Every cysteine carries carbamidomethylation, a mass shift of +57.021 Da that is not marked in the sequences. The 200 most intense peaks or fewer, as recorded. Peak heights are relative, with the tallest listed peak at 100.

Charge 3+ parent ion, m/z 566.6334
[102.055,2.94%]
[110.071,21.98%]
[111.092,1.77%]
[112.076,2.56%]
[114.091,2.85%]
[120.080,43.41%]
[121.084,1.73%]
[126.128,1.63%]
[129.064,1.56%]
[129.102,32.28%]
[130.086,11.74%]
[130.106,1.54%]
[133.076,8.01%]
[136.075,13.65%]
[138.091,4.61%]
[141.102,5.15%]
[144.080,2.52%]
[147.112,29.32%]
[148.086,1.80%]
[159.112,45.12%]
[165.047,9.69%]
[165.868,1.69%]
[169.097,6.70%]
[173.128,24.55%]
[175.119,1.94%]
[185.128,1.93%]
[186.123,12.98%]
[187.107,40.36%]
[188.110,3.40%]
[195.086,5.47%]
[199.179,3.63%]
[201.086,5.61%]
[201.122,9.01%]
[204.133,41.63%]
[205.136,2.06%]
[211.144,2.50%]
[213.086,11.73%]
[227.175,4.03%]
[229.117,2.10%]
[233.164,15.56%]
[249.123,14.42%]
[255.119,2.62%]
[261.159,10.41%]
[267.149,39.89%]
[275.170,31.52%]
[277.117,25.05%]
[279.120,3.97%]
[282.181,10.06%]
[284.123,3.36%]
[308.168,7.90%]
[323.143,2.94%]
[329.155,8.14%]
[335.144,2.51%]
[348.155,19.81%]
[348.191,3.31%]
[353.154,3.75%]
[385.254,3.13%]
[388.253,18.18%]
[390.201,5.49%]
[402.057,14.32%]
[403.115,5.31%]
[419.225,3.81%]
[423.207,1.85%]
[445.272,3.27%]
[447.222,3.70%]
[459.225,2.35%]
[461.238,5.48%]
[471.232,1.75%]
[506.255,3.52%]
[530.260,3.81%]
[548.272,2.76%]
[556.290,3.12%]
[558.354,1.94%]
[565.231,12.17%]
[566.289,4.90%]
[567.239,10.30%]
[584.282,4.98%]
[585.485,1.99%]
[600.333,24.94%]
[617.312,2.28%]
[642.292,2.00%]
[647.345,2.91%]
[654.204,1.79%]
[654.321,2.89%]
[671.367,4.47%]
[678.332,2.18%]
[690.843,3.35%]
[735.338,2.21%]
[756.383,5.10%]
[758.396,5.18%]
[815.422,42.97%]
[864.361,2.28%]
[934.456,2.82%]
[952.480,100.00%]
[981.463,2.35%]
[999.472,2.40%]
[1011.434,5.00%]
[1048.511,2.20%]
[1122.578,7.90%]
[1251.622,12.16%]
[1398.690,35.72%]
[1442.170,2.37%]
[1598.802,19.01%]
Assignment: VSIFEAVHGSAPDIAGK
How sure: 99%
Runners-up: none close
Mods: none
Molecular formula: C76H120N20O24
Theoretical neutral mass: 1696.8784 Da
Precursor mass error: -0.0 ppm
Intensity explained: 77%
Protein: Isocitrate dehydrogenase [NAD] subunit 2, mitochondrial (DASC09_009100, A0AAV5QGK1)
Protein positions: 286-302
Residues whose order the peaks leave open: P12-D13
Fragment matches:
102.06 E immonium
110.07 H immonium
120.08 F immonium
121.08 F immonium iso1
129.06 int(AG)
129.10 y1-H2O+
130.09 y1-NH3+
130.11 y1-H2O+ iso1
138.09 y3++
147.11 y1+
159.11 a2+
169.10 b2-H2O+
173.13 int(SI-CO)
185.13 int(IA)
186.12 y2-H2O+
187.11 b2+
188.11 b2+ iso1
195.09 int(HG)
201.09 int(EA)
201.12 int(SI)
204.13 y2+
205.14 y2+ iso1
213.09 int(PD)
229.12 int(DI)
233.16 int(IF-CO)
249.12 int(FE-CO)
261.16 int(IF)
275.17 y3+
277.12 int(FE)
282.18 b3-H2O+
284.12 int(APD)
308.17 int(AVH)
348.16 int(FEA)
348.19 int(SIF)
353.15 int(HGSA)
388.25 y4+
390.20 int(IFE)
447.22 int(FEAV)
461.24 int(IFEA)
600.33 y6+
617.31 y13-H2O++
647.35 b6+
671.37 y7+
690.84 y14-H2O++
756.38 y15++
758.40 y8+
815.42 y9+
934.46 y10-H2O+
952.48 y10+
1122.58 y12+
1251.62 y13+
1398.69 y14+
1598.80 y16+

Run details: Taxonomy: Saccharomycopsis capsularis. Recorded for this sample: strain: CBS5638; material: cells; treatment: sporulation; time: 24 days; medium: YM agar. Protein cleavage by trypsin. Data were collected on Q Exactive. The peak lists were processed by MaxQuant, which moves fragments of known charge to their 1+ m/z.